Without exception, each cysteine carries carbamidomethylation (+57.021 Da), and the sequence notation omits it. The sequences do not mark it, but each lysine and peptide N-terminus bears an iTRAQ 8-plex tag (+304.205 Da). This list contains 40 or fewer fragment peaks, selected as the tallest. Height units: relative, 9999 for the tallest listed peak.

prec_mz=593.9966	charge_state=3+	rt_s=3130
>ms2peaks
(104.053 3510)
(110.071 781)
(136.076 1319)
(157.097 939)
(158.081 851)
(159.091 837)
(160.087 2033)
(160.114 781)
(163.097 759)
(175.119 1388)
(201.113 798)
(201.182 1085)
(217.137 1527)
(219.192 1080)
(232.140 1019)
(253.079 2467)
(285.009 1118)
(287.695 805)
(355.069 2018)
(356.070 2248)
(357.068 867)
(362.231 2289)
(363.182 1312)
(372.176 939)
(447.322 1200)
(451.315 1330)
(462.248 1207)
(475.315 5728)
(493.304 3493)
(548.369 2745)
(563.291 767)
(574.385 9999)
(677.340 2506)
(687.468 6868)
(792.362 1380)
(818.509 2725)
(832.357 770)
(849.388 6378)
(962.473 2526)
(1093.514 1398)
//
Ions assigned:
104.053 → Imm-M
175.119 → y1
232.140 → y2
362.231 → b1
363.182 → y3
447.322 → a2
462.248 → y4
475.315 → b2
563.291 → y5
574.385 → b3
677.340 → y6
687.468 → b4
792.362 → y7
818.509 → b5
832.357 → y8-NH3
849.388 → y8
962.473 → y9
1093.514 → y10
Top hit: GIVIMIGDNTVMGR (confidence 0.99)
PTMs: only the fixed ones; Formula: C69[13C]7H134N21[15N]O22S2; Calculated monoisotopic mass: 1778.9690 Da; Precursor error: -0.6 ppm; Matched intensity: 63%; Backbone bonds with an ion: 13 of 13; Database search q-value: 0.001; Neutral mass: 1778.968 Da; Order not shown by the fragments: none

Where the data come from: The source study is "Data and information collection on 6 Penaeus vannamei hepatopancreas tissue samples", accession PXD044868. Origin (species): Penaeus vannamei. Experimental condition: material: hepatopancreas; treatment: white spot syndrome virus infection; time: 12 h post infection. Protein cleavage by trypsin. Data were collected on Q Exactive HF.